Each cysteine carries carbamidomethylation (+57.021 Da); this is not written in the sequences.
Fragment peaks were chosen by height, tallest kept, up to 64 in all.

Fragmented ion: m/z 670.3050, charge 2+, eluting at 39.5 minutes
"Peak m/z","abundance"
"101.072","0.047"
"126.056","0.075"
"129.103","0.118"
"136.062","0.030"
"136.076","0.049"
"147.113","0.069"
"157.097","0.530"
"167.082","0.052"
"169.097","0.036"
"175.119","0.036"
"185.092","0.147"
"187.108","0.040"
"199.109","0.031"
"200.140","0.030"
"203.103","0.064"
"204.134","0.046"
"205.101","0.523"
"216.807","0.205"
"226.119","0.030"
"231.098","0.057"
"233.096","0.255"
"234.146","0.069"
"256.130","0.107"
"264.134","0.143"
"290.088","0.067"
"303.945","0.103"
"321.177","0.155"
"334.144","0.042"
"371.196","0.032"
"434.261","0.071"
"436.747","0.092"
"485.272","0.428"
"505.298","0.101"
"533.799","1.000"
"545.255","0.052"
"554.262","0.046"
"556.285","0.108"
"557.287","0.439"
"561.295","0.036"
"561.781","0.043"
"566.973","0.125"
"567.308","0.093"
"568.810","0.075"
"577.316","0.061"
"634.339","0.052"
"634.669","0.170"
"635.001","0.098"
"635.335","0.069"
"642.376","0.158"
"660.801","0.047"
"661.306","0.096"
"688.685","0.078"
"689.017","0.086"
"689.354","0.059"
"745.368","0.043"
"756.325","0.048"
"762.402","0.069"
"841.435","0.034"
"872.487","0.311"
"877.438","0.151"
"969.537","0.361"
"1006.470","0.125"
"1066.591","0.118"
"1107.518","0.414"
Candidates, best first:
1) TMTEDQEALSSK	0.99
Modifications: none
Molecular formula: C53H90N14O24S
Calculated mass: 1338.5973 Da
Intensity explained: 29%
Bond coverage: 10 of 11
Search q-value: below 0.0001
Precursor neutral mass: 1338.595 Da
Order taken from the database: T1-M2
Peak assignments:
205.10 a2+
1107.52 y10+
233.10 b2+
321.18 y3+
877.44 y8+
1006.47 y9+
129.10 y1-H2O+
505.30 y5+
661.31 prec-H2O++
434.26 y4+
147.11 y1+
762.40 y7+
234.15 y2+
545.26 y10-H2O++
634.34 y6+
101.07 immonium Q
554.26 y10++
745.37 y7-NH3+
334.14 b3+
Another precursor seems to contribute: VSSPPPTITQQGK, charge 2, m/z 670.37; its peaks: b2+ 187.11, y2+ 204.13, b4+ 371.20, y8+ 872.49, y9+ 969.54, y10+ 1066.59

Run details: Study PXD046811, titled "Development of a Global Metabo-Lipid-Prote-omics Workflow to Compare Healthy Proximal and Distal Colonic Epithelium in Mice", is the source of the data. Derived from Mus musculus. Sample details: genotype: wild type; health: healthy. Digestion: trypsin. The peptide ions were fragmented by HCD; the mass spectrometer was Q Exactive HF-X.